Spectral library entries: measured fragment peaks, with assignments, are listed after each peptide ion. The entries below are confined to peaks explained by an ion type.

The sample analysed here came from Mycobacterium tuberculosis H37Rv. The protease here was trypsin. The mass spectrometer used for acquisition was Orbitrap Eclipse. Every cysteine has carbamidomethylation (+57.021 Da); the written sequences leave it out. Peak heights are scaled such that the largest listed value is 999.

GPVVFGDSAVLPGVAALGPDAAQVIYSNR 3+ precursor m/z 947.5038
120.081 <30> immonium F
127.086 <34> a2
143.081 <29> int(AA)
155.081 <120> b2
175.118 <35> y1
213.087 <61> int(PD)
226.155 <193> a3
254.150 <249> b3
268.168 <35> int(LPG)
270.108 <52> int(GPD)
272.135 <33> y2-NH3
284.125 <82> int(PDA)
289.165 <35> y2
313.188 <32> int(AALG)
325.187 <288> int(PGVA)
325.225 <69> a4
341.147 <47> int(GPDA)
353.220 <85> b4
355.162 <41> int(PDAA)
376.195 <161> y3
396.225 <174> int(PGVAA)
472.294 <36> a5
483.222 <42> int(PDAAQ)
500.287 <56> b5
509.310 <61> int(PGVAAL)
521.240 <27> y4-H2O
539.259 <368> y4
582.291 <37> int(PDAAQV)
608.802 <29> y11-NH3++
617.317 <203> y11++
645.828 <53> y12++
652.343 <322> y5
672.341 <49> b7
702.360 <35> y13++
751.413 <213> y6
759.376 <36> b8
812.395 <38> b9-H2O
830.407 <80> b9
879.470 <244> y7
899.981 <53> y18++
900.480 <72> y18++ isotope
911.454 <66> b10-H2O
929.474 <290> b10
950.506 <230> y8
1021.545 <234> y9
1024.546 <90> b11-H2O
1042.558 <731> b11
1136.567 <83> y10
1196.629 <164> b13
1233.624 <996> y11
1290.645 <999> y12
1295.702 <75> b14
1366.746 <29> b15
1403.723 <135> y13
1437.761 <72> b16
1474.757 <48> y14
Estimated confidence: 99%

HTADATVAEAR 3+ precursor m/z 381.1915
110.071 <370> immonium H
143.118 <61> int(VA-CO)
155.082 <100> int(TA-H2O)
158.092 <195> y1-NH3
171.113 <57> int(VA)
173.092 <148> int(TA)
175.119 <509> y1
183.077 <34> int(AE-H2O)
201.087 <95> int(AE)
211.120 <56> a2
229.130 <200> y2-NH3
239.114 <371> b2
246.156 <815> y2
270.109 <32> int(TAD-H2O)
272.125 <38> int(AEA)
288.121 <49> int(TAD)
290.129 <57> b6-H2O++
310.152 <75> b3
357.186 <31> y3-H2O
358.174 <38> y3-NH3
375.200 <285> y3
407.167 <161> b4-H2O
425.179 <373> b4
429.211 <35> y4-NH3
446.236 <999> y4
468.221 <90> a5
478.204 <121> b5-H2O
496.215 <249> b5
545.304 <304> y5
569.268 <50> a6
579.252 <309> b6-H2O
597.262 <79> b6
646.354 <45> y6
Estimated confidence: 99%

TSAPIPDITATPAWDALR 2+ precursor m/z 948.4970
175.119 <104> y1
242.113 <104> b3-H2O
282.182 <147> int(API)
326.174 <139> int(IPD)
339.165 <75> b4-H2O
342.215 <154> y3-NH3
357.177 <204> b4
359.241 <129> y3
452.252 <93> b5-H2O
551.288 <114> y10++
704.868 <86> y13-H2O++
713.872 <163> y13++
828.439 <652> y7
929.487 <254> y8
1000.521 <287> y9
1101.572 <415> y10
1214.661 <999> y11
1426.742 <966> y13
Estimated confidence: 99%

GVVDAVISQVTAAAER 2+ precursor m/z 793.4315
129.102 <100> a2
143.118 <13> int(AV-CO)
157.097 <55> b2
159.077 <11> int(DA-CO)
171.114 <14> int(AV)
175.119 <75> y1
183.113 <15> int(IS-H2O)
187.071 <26> int(DA)
201.124 <16> int(IS)
215.102 <42> int(VD)
228.134 <30> int(QV)
256.166 <46> b3
286.140 <135> int(VDA)
304.162 <40> y2
314.171 <20> int(VVD)
315.167 <44> int(SQV)
343.162 <197> int(AAAE)
353.182 <25> b4-H2O
371.193 <64> b4
375.199 <54> y3
385.210 <51> int(VVDA)
399.224 <25> int(DAVI)
414.235 <99> a5
424.219 <36> b5-H2O
442.230 <346> b5
446.238 <95> y4
513.304 <66> a6
517.273 <110> y5
523.289 <34> y10++
541.300 <167> b6
618.322 <214> y6
626.384 <19> a7
654.381 <45> b7
717.391 <205> y7
741.416 <16> b8
828.429 <30> y8-NH3
845.449 <233> y8
851.471 <12> b9-H2O
914.473 <20> y9-H2O
915.459 <29> y9-NH3
932.481 <997> y9
968.542 <12> b10
1027.549 <28> y10-H2O
1028.544 <36> y10-NH3
1045.565 <999> y10
1144.631 <329> y11
1215.669 <117> y12
1330.697 <164> y13
1429.775 <18> y14
Estimated confidence: 99%